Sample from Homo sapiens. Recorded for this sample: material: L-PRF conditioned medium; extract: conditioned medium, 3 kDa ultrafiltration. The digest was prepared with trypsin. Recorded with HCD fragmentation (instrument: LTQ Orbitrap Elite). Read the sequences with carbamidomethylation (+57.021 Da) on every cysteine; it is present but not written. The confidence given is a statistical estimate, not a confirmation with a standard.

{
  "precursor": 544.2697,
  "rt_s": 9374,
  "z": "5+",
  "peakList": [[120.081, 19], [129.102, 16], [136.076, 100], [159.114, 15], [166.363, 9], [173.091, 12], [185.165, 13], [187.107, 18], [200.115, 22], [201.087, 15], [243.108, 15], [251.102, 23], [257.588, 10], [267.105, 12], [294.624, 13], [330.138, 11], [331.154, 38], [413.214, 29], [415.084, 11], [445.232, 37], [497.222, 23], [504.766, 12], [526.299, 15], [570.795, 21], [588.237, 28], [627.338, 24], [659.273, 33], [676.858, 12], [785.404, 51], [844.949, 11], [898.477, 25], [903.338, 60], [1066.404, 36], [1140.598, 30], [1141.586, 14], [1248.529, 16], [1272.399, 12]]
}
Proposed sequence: (carb)-RMPCAEDYLSVVLNQLCVLHEK
P(correct): 0.90
Modified residues: carbamylation on the N-terminus
Formula: C116H189N33O36S3
Error: -0.5 ppm
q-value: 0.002
Taxon: Homo sapiens
Measured neutral mass: 2716.312 Da
Order taken from the database: P3-C4, E6-D7, L9-V11, N14-Q15, C17-V18, H20-K22
Peaks accounted for: 413.214 -> y_3 | 526.299 -> y_4 | 785.404 -> y_6 | 898.477 -> y_7 | 1140.598 -> y_9 | 570.795 -> y_9++ | 627.338 -> y_10++ | 676.858 -> y_11++ | 200.115 -> b_1 | 331.154 -> b_2 | 588.237 -> b_4 | 294.624 -> b_4++ | 659.273 -> b_5 | 330.138 -> b_5++ | 903.338 -> b_7 | 1066.404 -> b_8 | 129.102 -> y_1-H2O | 504.766 -> y_8-H2O++ | 1248.529 -> b_10-H2O | 159.114 -> internal SV-CO | 173.091 -> internal AE-CO | 187.107 -> internal SV | 201.087 -> internal AE | 243.108 -> internal NQ | 136.076 -> immonium Y